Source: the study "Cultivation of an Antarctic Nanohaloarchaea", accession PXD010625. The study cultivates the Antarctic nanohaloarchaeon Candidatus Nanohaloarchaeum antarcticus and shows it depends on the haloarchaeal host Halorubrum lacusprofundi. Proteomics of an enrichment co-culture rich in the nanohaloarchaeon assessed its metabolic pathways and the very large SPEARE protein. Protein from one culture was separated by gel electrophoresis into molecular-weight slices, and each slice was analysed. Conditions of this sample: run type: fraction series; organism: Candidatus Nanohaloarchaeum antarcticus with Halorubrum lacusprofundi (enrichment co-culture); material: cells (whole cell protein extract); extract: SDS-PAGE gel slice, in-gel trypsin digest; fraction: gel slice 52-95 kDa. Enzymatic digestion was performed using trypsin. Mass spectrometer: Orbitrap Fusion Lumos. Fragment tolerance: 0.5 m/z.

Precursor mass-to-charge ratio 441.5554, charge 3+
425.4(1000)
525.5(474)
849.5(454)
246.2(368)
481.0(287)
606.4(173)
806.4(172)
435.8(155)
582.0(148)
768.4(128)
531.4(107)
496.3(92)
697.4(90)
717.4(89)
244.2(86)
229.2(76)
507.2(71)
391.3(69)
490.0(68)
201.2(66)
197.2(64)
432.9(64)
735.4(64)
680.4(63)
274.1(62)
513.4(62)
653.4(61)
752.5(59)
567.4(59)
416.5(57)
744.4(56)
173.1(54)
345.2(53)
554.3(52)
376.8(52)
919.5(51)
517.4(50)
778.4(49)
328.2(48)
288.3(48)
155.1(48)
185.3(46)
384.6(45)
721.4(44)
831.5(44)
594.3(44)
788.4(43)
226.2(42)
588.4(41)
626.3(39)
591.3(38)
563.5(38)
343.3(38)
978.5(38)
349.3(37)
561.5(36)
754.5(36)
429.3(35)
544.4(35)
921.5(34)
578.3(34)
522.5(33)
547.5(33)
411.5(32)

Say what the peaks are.
244.2	y2
246.2	a2
274.1	b2
345.2	b3
376.8	y7(2+)
425.4	y8(2+)
435.8	parent-18(3+)
481.0	y9-18(2+)
490.0	y9(2+)
525.5	y10(2+)
531.4	b10-18(2+)
582.0	y11(2+)
653.4	y6
752.5	y7
849.5	y8
921.5	b8
978.5	y9

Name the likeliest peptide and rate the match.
{"C(cam)LAEPVH(cam)GSAPK": "85%"}